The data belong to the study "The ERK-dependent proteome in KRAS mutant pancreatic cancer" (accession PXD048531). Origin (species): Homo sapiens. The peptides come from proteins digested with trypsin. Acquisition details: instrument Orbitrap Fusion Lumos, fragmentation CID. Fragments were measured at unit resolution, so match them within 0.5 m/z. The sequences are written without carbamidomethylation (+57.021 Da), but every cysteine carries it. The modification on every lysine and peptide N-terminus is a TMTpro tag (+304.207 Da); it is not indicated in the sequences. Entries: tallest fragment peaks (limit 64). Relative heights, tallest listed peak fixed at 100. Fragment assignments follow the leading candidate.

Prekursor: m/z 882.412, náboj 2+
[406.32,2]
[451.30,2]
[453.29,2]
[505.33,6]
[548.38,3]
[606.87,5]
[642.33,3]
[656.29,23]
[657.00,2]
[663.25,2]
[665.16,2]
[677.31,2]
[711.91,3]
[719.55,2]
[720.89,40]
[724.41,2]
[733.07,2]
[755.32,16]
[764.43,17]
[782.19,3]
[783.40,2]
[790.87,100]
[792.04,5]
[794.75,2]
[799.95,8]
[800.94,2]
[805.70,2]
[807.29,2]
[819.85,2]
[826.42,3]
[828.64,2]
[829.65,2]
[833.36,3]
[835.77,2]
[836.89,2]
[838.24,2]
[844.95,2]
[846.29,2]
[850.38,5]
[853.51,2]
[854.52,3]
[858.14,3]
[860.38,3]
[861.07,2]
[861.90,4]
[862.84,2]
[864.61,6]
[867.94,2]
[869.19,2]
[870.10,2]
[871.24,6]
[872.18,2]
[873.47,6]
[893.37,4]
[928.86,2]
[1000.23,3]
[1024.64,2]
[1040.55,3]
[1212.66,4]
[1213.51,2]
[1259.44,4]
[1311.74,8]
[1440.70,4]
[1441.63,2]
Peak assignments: 406.32 -> b1 | 453.29 -> y4 | 505.33 -> b2 | 724.41 -> y7 | 764.43 -> b4 | 871.24 -> y8 | 872.18 -> y8 13C | 873.47 -> prec-H2O 2+ | 893.37 -> b5 | 1040.55 -> b6 | 1212.66 -> b8 | 1213.51 -> b8 13C | 1259.44 -> y11 | 1311.74 -> b9 | 1440.70 -> b10 | 1441.63 -> b10 13C
Call: TVCVEM[+15.9949]GDVESAF
Chance of being right: 90%
Chemical formula: C68[13C]7H119N15[15N]2O27S2; Monoisotopic mass: 1762.8078 Da; Protein: 4-trimethylaminobutyraldehyde dehydrogenase (ALDH9A1, P49189); Residues: 482-494; Protein's organism: Homo sapiens; Stretches of unproven order: C3-V4, G7-D8, S11-F13